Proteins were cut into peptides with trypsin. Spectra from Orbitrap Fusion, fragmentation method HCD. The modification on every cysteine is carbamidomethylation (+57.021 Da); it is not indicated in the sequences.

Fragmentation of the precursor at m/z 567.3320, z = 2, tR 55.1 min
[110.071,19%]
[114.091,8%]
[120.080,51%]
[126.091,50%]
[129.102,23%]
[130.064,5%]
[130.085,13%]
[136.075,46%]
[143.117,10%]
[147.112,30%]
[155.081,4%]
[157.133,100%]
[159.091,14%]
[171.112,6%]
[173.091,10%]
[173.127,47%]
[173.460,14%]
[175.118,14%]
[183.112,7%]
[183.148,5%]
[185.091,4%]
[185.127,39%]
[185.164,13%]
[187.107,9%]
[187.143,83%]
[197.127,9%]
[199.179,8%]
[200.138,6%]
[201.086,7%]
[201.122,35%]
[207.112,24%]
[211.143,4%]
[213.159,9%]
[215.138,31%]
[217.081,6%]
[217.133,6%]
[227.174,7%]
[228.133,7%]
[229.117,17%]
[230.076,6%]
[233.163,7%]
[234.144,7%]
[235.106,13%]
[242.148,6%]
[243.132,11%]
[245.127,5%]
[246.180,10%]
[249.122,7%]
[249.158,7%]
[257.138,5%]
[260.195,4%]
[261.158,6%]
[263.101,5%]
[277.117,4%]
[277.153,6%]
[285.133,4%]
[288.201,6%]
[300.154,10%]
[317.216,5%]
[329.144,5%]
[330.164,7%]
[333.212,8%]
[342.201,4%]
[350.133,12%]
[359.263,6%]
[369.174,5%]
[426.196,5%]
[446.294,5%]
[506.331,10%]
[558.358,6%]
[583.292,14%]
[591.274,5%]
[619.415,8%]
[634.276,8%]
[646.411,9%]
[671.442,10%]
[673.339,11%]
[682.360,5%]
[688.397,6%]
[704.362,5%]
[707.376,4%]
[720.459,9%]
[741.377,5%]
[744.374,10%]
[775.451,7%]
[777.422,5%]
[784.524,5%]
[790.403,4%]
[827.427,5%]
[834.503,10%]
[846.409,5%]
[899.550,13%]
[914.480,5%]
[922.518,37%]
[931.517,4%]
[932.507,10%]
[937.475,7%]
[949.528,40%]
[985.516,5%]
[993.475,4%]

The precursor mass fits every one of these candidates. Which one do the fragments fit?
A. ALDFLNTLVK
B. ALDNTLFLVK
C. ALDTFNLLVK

The answer is ALDNTLFLVK, option B. Matching b and y ions: 7 for A, 10 for B and 7 for C.

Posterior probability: 0.99
Fragment assignments:
- Imm-F, 120.080
- y1-H2O+, 129.102
- y1-NH3+, 130.085
- y1+, 147.112
- a2+, 157.133
- b2+, 185.127
- y2+, 246.180
- b3+, 300.154
- y3+, 359.263
- y4+, 506.331
- y5+, 619.415
- y6+, 720.459
- y7+, 834.503
- y8-H2O+, 931.517
- y8-NH3+, 932.507
- y8+, 949.528